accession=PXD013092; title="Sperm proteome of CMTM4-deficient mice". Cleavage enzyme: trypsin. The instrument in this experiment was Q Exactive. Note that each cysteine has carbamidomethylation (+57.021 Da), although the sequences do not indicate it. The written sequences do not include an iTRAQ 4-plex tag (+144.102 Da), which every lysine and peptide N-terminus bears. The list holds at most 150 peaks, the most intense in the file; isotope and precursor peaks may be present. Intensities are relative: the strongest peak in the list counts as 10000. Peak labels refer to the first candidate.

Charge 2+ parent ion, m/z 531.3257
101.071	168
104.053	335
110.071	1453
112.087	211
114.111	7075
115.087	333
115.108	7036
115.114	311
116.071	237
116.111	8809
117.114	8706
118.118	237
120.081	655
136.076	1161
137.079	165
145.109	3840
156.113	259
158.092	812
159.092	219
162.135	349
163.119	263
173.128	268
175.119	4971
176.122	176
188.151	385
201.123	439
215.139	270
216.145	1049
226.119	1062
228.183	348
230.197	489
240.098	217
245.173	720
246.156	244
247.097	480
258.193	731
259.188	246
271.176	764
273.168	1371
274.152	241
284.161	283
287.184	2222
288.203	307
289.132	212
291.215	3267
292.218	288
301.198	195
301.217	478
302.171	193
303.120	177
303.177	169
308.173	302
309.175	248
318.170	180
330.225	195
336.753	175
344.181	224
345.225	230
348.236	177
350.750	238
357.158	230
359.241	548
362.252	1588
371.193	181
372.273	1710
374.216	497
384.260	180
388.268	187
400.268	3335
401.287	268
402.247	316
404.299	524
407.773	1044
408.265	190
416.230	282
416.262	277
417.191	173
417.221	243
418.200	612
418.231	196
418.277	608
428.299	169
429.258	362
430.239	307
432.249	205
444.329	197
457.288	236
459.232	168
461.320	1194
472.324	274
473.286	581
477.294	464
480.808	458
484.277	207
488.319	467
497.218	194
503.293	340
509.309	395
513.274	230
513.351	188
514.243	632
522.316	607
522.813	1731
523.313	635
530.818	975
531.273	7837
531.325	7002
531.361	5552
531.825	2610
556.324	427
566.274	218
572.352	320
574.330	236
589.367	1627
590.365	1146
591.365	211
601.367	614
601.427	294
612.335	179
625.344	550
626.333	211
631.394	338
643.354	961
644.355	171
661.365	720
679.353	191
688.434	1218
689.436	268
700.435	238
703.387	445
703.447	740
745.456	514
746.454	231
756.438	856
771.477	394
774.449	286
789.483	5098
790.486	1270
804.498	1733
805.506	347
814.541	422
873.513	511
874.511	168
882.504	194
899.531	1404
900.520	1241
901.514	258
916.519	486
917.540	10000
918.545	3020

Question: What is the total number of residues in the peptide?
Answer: 8 residues.

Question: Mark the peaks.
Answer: 175.119 -> y1, 288.203 -> y2, 401.287 -> y3, 488.319 -> y4, 589.367 -> y5, 688.434 -> y6, 789.483 -> y7, 273.168 -> b1, 374.216 -> b2, 473.286 -> b3, 574.330 -> b4, 661.365 -> b5, 774.449 -> b6, 158.092 -> y1-NH3, 271.176 -> y2-NH3, 384.260 -> y3-NH3, 771.477 -> y7-H2O, 556.324 -> b4-H2O, 643.354 -> b5-H2O, 756.438 -> b6-H2O, 245.173 -> a1, 746.454 -> a6, 522.316 -> prec-H2O++, 522.813 -> prec-NH3++, 531.325 -> prec++, 284.161 -> internal TVT-H2O, 302.171 -> internal TVT, 101.071 -> imm(Q), 112.087 -> imm(R-NH3), 145.109 -> tag ion, 114.111 -> tag reporter, 115.108 -> tag reporter, 115.114 -> tag reporter, 116.111 -> tag reporter, 117.114 -> tag reporter, 118.118 -> tag reporter M+1, 176.122 -> y1 M+1, 523.313 -> prec-NH3++ M+1, 531.825 -> prec++ M+1, 590.365 -> y5 M+1, 591.365 -> y5 M+2, 644.355 -> b5-H2O M+1, 689.436 -> y6 M+1, 790.486 -> y7 M+1

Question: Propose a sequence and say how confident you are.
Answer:
  QTVTSLLR, 99%

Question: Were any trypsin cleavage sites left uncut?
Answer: No site was missed.

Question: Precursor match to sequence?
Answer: With a calculated m/z of 531.3254, the error comes to +0.6 ppm.

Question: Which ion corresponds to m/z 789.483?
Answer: For m/z 789.483, the assignment is y7: the last 7 residues (TVTSLLR), charge 1+.

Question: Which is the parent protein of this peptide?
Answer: Prothrombin (F2, P19221), residues 484 to 491.